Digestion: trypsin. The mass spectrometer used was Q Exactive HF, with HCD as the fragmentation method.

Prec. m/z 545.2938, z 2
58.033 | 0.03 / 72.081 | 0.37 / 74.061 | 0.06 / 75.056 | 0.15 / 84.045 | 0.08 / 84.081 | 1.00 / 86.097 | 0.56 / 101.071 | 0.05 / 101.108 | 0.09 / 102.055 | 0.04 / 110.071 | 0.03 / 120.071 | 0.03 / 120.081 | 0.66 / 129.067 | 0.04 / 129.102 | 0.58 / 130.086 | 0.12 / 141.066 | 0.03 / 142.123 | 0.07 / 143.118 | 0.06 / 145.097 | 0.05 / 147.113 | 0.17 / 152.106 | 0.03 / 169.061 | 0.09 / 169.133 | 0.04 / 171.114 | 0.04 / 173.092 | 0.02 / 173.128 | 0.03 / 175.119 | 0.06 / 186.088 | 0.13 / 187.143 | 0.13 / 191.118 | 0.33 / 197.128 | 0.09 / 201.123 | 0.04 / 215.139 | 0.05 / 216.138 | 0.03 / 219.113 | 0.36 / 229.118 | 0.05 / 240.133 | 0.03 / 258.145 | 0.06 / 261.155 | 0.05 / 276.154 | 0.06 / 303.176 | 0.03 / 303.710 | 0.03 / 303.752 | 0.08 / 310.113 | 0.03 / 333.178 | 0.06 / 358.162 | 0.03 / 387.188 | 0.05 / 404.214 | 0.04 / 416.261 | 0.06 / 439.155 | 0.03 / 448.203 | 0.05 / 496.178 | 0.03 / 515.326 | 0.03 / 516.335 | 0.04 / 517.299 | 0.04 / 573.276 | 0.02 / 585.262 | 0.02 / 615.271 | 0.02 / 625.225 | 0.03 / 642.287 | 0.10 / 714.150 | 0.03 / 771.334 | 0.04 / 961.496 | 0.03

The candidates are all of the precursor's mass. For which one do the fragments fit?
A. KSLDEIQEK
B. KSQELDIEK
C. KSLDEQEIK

A fits best. Ion matches (b and y): 6 for A, 4 for B and 4 for C.

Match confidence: very high
Assignments: 147.113 = y1 | 276.154 = y2 | 404.214 = y3 | 517.299 = y4 | 961.496 = y8 | 216.138 = b2 | 129.102 = y1-H2O | 130.086 = y1-NH3 | 258.145 = y2-H2O | 387.188 = y3-NH3 | 101.108 = a1 | 84.045 = imm E-H2O | 84.081 = imm K-NH3 | 86.097 = imm L/I | 101.071 = imm Q | 102.055 = imm E